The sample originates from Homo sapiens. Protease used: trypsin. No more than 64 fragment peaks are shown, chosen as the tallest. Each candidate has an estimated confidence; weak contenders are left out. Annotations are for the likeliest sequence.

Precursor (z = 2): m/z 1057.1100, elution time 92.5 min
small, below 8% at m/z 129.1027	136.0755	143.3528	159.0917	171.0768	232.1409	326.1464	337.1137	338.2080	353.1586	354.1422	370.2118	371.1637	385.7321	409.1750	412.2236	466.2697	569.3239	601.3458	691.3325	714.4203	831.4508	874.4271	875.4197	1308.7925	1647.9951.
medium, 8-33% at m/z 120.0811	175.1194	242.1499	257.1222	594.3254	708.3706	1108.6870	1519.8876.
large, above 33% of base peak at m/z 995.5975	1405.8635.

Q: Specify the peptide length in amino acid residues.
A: Number of residues: 19.

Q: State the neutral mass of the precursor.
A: From (m/z − 1.00728) × 2 we get 2112.205 Da.

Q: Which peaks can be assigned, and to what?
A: 175.12 y1, 232.14 y2, 601.35 y5, 714.42 y6, 995.60 y9, 1108.69 y10, 1308.79 y12, 1405.86 y13, 1519.89 y14, 338.21 b3, 466.27 b4, 594.33 b5, 708.37 b6, 691.33 b6-NH3, 874.43 b8-H2O, 875.42 b8-NH3, 242.15 internal-IQ, 370.21 internal-IQQ

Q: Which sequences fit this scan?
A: (-17.03)-QIIQQNPSLLPALLQQIGR, probability 0.99

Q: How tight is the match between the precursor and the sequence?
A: m/z (calc) = 1057.1100; error = 0.0 ppm.

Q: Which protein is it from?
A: UV excision repair protein RAD23 homolog B (RAD23B, P54727), residues 290 to 308.

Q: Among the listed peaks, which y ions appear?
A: y1, y2, y5, y6, y9, y10, y12, y13 and y14.

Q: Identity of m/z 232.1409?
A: Identity of m/z 232.1409: y2 - the last 2 residues (GR), charge 1+.